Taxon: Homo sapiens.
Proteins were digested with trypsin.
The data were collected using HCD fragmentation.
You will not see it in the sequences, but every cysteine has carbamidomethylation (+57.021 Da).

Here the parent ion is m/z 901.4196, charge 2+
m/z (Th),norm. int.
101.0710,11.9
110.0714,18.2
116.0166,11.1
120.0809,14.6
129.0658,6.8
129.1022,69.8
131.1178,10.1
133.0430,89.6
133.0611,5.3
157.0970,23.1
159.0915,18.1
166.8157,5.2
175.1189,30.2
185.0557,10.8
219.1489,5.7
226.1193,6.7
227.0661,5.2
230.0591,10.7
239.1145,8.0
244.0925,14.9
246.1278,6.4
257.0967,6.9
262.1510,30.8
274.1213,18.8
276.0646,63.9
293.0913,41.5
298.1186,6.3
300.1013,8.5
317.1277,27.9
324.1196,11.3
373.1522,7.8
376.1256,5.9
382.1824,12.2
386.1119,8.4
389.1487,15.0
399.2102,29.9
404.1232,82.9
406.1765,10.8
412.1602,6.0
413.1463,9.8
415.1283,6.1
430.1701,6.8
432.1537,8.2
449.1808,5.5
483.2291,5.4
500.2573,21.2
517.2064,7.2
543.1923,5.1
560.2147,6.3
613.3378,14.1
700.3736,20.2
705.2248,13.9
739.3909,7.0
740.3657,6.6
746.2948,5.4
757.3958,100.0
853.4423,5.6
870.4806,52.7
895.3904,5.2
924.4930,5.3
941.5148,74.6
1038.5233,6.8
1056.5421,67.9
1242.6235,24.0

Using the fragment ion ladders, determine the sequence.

Converting the precursor at m/z 901.4196 (2+) to neutral mass gives 1800.825 Da.

y ladder from the C-terminus, baseline water + proton = 19.018:
y1 175.1189: +156.1011 = R
y2 262.1510: +87.0321 = S
y3 399.2102: +137.0592 = H
y4 500.2573: +101.0471 = T
y5 613.3378: +113.0805 = L/I
y6 700.3736: +87.0358 = S
y7 757.3958: +57.0222 = G
y8 870.4806: +113.0848 = L/I
y9 941.5148: +71.0342 = A
y10 1056.5421: +115.0273 = D
y11 1242.6235: +186.0814 = W
Last y ion to MH+: 559.21 = a gap, left open

b-ion ladder, read starting at the N-terminus, from a single proton (1.007):
b? 157.0970: +156.0897 = a gap (could be R, or G + V, in either order)
b? 317.1277: +160.0307 = C(+57.02)
b? 432.1537: +115.0260 = D
b? 560.2147: +128.0610 = Q
b? 746.2948: +186.0801 = W

Combined: {156.0897}CDQWDALGSLTHSR. These steps give only the mass of each gap. Read L as L or I.

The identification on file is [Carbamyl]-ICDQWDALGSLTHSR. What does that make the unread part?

156.0897 = [Carbamyl]-I (calculated 156.090)
Peptide mass: 1800.821 Da (calculated).

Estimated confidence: 99%
Peak assignments: 101.07: Q immonium; 110.07: H immonium; 129.10: a1; 133.04: C(cam) immonium; 157.10: b1; 159.09: W immonium; 175.12: y1; 239.11: TH internal; 244.09: DQ internal; 262.15: y2; 276.06: CD internal; 317.13: b2; 373.15: WDA internal; 382.18: y3-NH3; 399.21: y3; 404.12: CDQ internal; 430.17: DQW internal; 432.15: b3; 483.23: y4-NH3; 500.26: y4; 543.19: b4-NH3; 560.21: b4; 613.34: y5; 700.37: y6; 739.39: y7-H2O; 740.37: y7-NH3; 746.29: b5; 757.40: y7; 870.48: y8; 924.49: y9-NH3; 941.51: y9; 1038.52: y10-H2O; 1056.54: y10; 1242.62: y11